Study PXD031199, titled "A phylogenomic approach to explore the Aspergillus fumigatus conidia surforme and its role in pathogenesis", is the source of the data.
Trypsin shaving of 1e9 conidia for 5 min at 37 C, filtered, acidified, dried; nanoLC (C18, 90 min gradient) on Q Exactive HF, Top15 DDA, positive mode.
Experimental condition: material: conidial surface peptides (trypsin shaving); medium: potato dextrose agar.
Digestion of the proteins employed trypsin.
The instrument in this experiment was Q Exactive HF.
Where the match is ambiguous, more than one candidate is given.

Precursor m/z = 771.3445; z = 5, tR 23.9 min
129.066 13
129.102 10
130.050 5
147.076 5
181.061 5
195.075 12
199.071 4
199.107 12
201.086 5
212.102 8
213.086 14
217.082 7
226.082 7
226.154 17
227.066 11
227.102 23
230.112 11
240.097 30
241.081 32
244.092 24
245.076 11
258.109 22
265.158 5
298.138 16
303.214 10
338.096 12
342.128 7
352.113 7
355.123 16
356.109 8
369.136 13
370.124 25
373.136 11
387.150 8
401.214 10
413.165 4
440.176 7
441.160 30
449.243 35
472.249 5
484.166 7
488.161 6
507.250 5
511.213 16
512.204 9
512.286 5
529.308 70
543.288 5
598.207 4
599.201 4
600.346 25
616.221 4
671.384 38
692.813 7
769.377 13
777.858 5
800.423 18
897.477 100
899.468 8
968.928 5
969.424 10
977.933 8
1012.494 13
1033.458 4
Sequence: QEEAAPKQEQEREQGSEQEEQDEQDPEAAPERK, probable
Modifications: none; Calculated monoisotopic mass: 3851.6954 Da; Intensity explained: 82%; Bond coverage: 11 of 32; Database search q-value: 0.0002; Order taken from the database: Q1-E2, A4-E17, Q18-Q21, D22-Q24, P30-E31, R32-K33
Peak identities:
129.066 13 none
129.102 10 y1-H2O
130.050 5 none
147.076 5 none
181.061 5 none
195.075 12 none
199.071 4 internal SE-H2O
199.107 12 internal PE-CO
201.086 5 internal EA
212.102 8 none
213.086 14 internal DP
217.082 7 internal SE
226.082 7 none
226.154 17 internal PK
227.066 11 internal DE-H2O
227.102 23 internal PE
230.112 11 a2
240.097 30 b2-H2O
241.081 32 b2-NH3
244.092 24 internal QD
245.076 11 internal DE
258.109 22 b2
265.158 5 y4++
298.138 16 internal PEA
303.214 10 y2
338.096 12 none
342.128 7 internal DPE
352.113 7 none
355.123 16 internal EQD-H2O
356.109 8 none
369.136 13 b3-H2O
370.124 25 b3-NH3
373.136 11 internal EQD
387.150 8 b3
401.214 10 none
413.165 4 internal DPEA
440.176 7 b4-H2O
441.160 30 b4-NH3
449.243 35 y8++
472.249 5 none
484.166 7 none
488.161 6 internal DEQD
507.250 5 none
511.213 16 b5-H2O
512.204 9 none
512.286 5 y4-NH3
529.308 70 y4
543.288 5 none
598.207 4 none
599.201 4 none
600.346 25 y5
616.221 4 none
671.384 38 y6
692.813 7 y12++
769.377 13 none
777.858 5 none
800.423 18 y7
897.477 100 y8
899.468 8 none
968.928 5 b17-H2O++
969.424 10 b17-NH3++
977.933 8 b17++
1012.494 13 y9
1033.458 4 b18-NH3++